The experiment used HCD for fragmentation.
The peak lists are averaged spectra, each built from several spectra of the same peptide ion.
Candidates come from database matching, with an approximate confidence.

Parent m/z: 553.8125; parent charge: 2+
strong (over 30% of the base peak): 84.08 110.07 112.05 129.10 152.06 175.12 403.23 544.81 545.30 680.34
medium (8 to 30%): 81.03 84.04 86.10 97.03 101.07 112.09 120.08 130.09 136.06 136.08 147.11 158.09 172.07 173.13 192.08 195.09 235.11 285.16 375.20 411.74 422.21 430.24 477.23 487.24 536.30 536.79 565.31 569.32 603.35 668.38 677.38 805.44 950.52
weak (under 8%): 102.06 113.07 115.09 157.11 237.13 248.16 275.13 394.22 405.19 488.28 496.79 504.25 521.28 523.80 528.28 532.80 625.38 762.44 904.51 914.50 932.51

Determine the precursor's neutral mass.
1105.610 Da, obtained as 2 × (m/z − 1.00728).

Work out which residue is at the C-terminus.
It is arginine (R).

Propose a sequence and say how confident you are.
NGLHVRPASR - 99%

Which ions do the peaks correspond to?
mz,ion
86.10,imm. L/I
110.07,imm. H
112.09,imm. R-NH3
157.11,y1-H2O
158.09,y1-NH3
172.07,b2
175.12,y1
237.13,internal HV
285.16,b3
394.22,a4
403.23,y7-NH3^2
405.19,b4-NH3
411.74,y7^2
422.21,b4
430.24,y4
488.28,y9-NH3^2
496.79,y9^2
504.25,b5-NH3
521.28,b5
544.81,precursor-H2O^2
545.30,precursor-NH3^2
569.32,y5-NH3
668.38,y6-NH3
677.38,b6
805.44,y7-NH3
904.51,a9
914.50,b9-H2O
932.51,b9